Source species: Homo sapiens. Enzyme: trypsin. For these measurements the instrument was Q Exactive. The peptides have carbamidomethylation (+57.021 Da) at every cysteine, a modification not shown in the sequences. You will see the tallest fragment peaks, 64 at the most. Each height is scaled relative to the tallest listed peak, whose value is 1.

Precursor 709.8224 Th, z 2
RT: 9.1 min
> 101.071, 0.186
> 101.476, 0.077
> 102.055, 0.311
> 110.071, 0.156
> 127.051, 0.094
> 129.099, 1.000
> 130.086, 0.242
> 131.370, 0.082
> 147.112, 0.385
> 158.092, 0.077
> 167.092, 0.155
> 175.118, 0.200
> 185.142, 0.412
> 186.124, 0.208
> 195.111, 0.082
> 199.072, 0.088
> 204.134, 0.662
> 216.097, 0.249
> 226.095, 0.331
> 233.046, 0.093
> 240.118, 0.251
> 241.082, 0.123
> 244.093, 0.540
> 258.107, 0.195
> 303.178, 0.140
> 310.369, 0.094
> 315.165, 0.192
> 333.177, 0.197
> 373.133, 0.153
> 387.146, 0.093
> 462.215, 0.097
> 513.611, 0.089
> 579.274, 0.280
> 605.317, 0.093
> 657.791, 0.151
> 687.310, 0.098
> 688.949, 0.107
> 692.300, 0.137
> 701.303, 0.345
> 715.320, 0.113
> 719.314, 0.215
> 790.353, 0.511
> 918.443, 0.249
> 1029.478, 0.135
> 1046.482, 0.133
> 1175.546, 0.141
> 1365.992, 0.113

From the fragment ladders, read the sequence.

The precursor's neutral mass is 1417.630 Da, given m/z 709.8224 and charge 2+.

In the y series, reading runs from the C-terminus and begins at water plus a proton (19.018):
y1 147.112: +128.094 = K
y2 204.134: +57.022 = G
y3 333.177: +129.043 = E
y4 462.215: +129.038 = E
y6 719.314: +257.099 = a gap that could be A + W, or C(+57.02) + P, or E + Q
y7 790.353: +71.039 = A
y8 918.443: +128.090 = K
y10 1175.546: +257.103 = a gap that could be A + W, or C(+57.02) + P, or E + Q
Remaining mass between the last y ion and MH+: 243.09 = a gap that could be D + Q, or E + N, or G + W

b ladder from the N-terminus, baseline proton = 1.007:
b2 244.093: +243.086 = a gap that could be D + Q, or E + N, or G + W
b3 373.133: +129.040 = E

The complement of y 918.443 lies 128.07 from b 373.133: Q

Sequence with mass gaps: [243.086]EQKA[257.099]EEGK.

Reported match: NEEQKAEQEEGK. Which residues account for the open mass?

243.086: NE, 243.086 by calculation
257.099: EQ, 257.101 by calculation
Peptide mass: 1417.632 Da (calculated).

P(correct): 99%
What each peak is: 147.112 is y1, 204.134 is y2, 333.177 is y3, 462.215 is y4, 719.314 is y6, 790.353 is y7, 918.443 is y8, 1175.546 is y10, 244.093 is b2, 373.133 is b3, 130.086 is y1-17, 186.124 is y2-18, 315.165 is y3-18, 1029.478 is y9-17, 579.274 is y10-18(2+), 216.097 is a2, 701.303 is prec-17(2+), 258.107 is internal-EQ, 387.146 is internal-EEQ, 101.071 is immonium Q, 102.055 is immonium E